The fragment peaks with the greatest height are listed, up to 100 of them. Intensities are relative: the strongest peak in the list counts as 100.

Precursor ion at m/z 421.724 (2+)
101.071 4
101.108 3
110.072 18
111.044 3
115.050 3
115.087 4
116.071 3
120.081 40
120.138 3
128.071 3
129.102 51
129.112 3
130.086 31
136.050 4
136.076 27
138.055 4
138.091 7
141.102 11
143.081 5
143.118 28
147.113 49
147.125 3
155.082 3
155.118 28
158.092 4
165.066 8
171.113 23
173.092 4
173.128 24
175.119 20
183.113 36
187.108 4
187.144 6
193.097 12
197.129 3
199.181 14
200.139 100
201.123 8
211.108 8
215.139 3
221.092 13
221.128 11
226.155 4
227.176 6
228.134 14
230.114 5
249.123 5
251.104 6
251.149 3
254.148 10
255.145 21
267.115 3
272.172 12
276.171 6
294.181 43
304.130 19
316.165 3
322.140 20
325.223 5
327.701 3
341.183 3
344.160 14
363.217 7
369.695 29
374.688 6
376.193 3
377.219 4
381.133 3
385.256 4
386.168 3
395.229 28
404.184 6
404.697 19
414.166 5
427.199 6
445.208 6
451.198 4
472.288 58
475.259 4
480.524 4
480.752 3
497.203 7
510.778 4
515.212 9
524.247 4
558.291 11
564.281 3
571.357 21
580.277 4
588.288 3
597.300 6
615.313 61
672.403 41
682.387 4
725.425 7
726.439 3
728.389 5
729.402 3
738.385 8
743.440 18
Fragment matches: 147.113 (y1 +K), 294.181 (y2 +F), 395.229 (y3 +T), 558.291 (y4 +Y), 615.313 (y5 +G), 228.134 (b2 +NL), 129.102 (y1-H2O), 130.086 (y1-NH3), 276.171 (y2-H2O), 377.219 (y3-H2O), 597.300 (y5-H2O), 211.108 (b2-NH3), 200.139 (a2), 304.130 (int(GYT-H2O)), 322.140 (int(GYT)), 101.108 (K immonium), 120.081 (F immonium), 136.076 (Y immonium)
Candidate sequences:
1. NLGYTFK | almost certain
Bonds covered: 5 of 6; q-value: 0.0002; Order taken from the database: N1-L2

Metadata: The sample was obtained from Drosophila melanogaster. The protease here was trypsin. Instrument: Q Exactive (fragmentation by HCD).